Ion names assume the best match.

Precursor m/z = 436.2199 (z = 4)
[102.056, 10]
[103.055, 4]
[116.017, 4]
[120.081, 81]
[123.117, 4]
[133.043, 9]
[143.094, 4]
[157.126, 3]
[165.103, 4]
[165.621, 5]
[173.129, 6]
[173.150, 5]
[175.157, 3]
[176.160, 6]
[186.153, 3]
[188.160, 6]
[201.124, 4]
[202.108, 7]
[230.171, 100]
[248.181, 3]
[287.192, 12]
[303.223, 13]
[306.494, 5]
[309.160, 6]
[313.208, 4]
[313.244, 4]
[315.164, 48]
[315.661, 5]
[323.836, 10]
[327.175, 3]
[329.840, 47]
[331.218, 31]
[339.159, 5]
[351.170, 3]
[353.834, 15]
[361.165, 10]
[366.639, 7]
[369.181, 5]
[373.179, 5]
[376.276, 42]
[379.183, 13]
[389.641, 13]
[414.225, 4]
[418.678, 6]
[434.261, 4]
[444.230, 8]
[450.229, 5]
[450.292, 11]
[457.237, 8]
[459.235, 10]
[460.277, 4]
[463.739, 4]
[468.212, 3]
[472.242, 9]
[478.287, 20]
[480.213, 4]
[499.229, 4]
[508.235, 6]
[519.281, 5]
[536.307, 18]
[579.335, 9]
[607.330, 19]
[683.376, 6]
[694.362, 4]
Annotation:
* 376.276 = y1 +K[TMT6plex]
* 536.307 = y2 +C[Carbamidomethyl]
* 683.376 = y3 +F
* 418.678 = y4++ +D[Cation:Ca]
* 468.212 = y5++ +V
* 331.218 = b1 +[TMT6plex]-T
* 478.287 = b2 +F
* 607.330 = b3 +E
* 694.362 = b4 +S
* 519.281 = y2-NH3
* 460.277 = b2-H2O
* 303.223 = a1
* 450.292 = a2
* 579.335 = a3
* 102.056 = imm. E
* 120.081 = imm. F
* 133.043 = imm. C(cam)
* 230.171 = intact tag
Suggested sequence: [TMT6plex]-TFESLVDFC[Carbamidomethyl]K[TMT6plex] with a calcium ion in place of two protons (+37.947 Da) (unlocalised)
Certainty: highly likely, 90%
Protein: Hydroxyacyl-coenzyme A dehydrogenase, mitochondrial (Hadh, Q61425) | Protein's organism: Mus musculus | Neutral mass: 1740.850 Da

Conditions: The sample under study is from Mus musculus. Recorded for this sample: strain: C57BL/6 background; material: tibialis anterior muscle; health: mixed: healthy and Duchenne muscular dystrophy models; multiplexed genotypes: wild type, mdx, mdx52 (3 mice each); fraction: IEF fraction 41. Digested with trypsin. Instrument and fragmentation method: Q Exactive, HCD.